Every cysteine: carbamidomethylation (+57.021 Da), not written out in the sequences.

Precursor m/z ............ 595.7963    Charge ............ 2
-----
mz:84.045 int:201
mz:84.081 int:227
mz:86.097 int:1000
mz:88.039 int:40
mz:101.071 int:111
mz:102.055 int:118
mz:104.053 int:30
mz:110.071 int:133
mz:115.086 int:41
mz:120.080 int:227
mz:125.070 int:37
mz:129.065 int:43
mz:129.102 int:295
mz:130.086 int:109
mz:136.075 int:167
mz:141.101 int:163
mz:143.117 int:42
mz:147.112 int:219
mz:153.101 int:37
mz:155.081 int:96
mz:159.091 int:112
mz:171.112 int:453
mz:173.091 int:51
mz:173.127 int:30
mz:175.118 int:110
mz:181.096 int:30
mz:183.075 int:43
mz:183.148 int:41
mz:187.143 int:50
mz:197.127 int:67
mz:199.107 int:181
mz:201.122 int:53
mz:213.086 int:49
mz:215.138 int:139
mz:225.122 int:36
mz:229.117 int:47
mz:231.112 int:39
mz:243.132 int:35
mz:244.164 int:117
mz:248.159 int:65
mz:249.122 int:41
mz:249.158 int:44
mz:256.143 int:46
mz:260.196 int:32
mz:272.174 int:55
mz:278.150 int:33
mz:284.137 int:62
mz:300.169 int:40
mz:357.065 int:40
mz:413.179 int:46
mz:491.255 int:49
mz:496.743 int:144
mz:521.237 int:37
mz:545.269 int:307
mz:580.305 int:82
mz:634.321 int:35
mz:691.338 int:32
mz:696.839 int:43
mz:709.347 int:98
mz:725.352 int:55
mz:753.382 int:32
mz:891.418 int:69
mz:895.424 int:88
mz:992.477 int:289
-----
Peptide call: TPPWEGFQTK
ID confidence: 99%
Mods: none | Matched intensity: 50% | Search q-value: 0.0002
Peaks accounted for: 84.045 imm E-18; 84.081 imm K-17; 101.071 imm Q; 102.055 imm E; 120.080 imm F; 129.102 y1-18; 130.086 y1-17; 147.112 y1; 159.091 imm W; 171.112 a2; 181.096 b2-18; 199.107 b2; 248.159 y2; 278.150 b3-18; 413.179 PWE internal; 496.743 y8(2+); 545.269 y9(2+); 580.305 y5; 691.338 y6-18; 709.347 y6; 895.424 y7; 992.477 y8

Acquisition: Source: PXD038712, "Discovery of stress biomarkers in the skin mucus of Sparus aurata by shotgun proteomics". The sample was prepared from Sparus aurata. Conditions of this sample: material: skin mucus; treatment: hypoxia. Enzyme: trypsin. Mass spectrometer: Q Exactive.